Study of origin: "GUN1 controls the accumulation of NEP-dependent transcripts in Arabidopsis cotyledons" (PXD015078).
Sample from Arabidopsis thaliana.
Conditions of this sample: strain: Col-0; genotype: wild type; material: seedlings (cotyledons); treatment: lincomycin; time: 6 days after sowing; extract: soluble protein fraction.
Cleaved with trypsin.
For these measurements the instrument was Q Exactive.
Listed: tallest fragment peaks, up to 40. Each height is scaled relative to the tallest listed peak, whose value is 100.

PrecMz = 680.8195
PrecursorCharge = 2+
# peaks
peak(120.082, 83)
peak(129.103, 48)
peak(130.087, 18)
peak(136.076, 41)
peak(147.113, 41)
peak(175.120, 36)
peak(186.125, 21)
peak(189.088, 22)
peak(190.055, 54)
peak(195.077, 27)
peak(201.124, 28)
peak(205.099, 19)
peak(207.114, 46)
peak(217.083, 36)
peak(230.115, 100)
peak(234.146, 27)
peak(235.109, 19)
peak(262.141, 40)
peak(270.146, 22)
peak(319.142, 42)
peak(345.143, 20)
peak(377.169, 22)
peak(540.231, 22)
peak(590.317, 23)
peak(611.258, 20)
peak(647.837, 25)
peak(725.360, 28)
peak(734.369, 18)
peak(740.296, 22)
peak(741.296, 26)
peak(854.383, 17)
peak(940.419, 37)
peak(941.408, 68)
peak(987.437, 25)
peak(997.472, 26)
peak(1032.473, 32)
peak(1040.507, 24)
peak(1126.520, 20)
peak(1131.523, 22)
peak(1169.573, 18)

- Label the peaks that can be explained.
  [(129.103, "y1-H2O"), (130.087, "y1-NH3"), (136.076, "Imm-Y"), (147.113, "y1"), (230.115, "b2"), (262.141, "y2"), (377.169, "y3"), (540.231, "y4"), (1131.523, "y9")]

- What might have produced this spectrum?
  TQVTVEYYN(deam)DK [99%]

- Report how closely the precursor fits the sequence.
  With a calculated m/z of 680.8170, the error comes to +3.7 ppm.